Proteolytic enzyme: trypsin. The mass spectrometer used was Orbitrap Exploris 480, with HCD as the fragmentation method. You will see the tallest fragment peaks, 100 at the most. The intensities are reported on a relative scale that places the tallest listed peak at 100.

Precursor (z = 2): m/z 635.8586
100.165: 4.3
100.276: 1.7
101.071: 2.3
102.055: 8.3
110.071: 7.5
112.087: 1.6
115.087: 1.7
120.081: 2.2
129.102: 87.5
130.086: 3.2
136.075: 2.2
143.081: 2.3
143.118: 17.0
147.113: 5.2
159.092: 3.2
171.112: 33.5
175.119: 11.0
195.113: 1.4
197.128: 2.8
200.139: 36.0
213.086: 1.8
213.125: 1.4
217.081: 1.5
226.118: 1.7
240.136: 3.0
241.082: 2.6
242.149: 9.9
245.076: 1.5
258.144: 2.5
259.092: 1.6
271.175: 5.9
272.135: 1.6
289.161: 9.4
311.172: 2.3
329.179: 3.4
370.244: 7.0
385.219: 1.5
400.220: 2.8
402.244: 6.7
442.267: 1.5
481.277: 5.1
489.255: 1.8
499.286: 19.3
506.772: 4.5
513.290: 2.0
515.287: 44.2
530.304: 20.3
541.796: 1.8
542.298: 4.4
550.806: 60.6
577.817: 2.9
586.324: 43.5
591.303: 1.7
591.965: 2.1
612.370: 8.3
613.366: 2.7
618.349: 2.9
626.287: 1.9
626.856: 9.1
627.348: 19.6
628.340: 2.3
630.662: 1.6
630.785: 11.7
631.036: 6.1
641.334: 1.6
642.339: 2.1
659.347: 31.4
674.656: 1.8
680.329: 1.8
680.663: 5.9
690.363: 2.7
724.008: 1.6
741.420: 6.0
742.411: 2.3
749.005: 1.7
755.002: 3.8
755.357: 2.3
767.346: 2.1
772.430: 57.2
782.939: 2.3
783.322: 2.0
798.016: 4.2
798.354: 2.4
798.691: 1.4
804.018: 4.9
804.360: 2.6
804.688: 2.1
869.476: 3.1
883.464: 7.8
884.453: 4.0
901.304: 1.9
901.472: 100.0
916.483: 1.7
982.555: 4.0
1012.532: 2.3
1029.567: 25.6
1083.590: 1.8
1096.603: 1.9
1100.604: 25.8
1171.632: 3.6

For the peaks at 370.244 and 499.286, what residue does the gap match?
With a residue mass of 129.043, glutamate (E) matches the gap of 129.042.

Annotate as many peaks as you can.
y7 (901.472), y9(2+) (550.806), y6 (772.430), y8(2+) (515.287), y10(2+) (586.324), internal AK (200.139), b2 (171.112), y5 (659.347), y9 (1100.604), y8 (1029.567), y4 (530.304), precursor-NH3(2+) (627.348), b5 (499.286), a2 (143.118), y1 (175.119), b3 (242.149), y2 (289.161), precursor-H2O(2+) (626.856), b6 (612.370), imm E (102.055), y7-H2O (883.464), b4 (370.244), y3 (402.244), internal AAK (271.175), b5-H2O (481.277), y8-NH3(2+) (506.772), y7-NH3 (884.453), b9 (982.555), y10 (1171.632), internal AKE (329.179), b8 (869.476), internal KE-H2O (240.136), y10-NH3(2+) (577.817), internal AAKE (400.220), internal KE (258.144), internal AA (143.081), internal AKE-H2O (311.172), imm Q (101.071), y8-NH3 (1012.532), b10 (1096.603), y9-H2O(2+) (541.796), internal AA-CO (115.087), imm R-NH3 (112.087), y5-H2O (641.334), y2-NH3 (272.135), y3-NH3 (385.219), internal AKEL (442.267)

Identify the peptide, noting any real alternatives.
VAAKELEQLNR (prob. 99%)

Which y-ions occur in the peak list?
y1, y2, y3, y4, y5, y6, y7, y8, y9 and y10.

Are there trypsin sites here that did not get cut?
n = 1; after K4.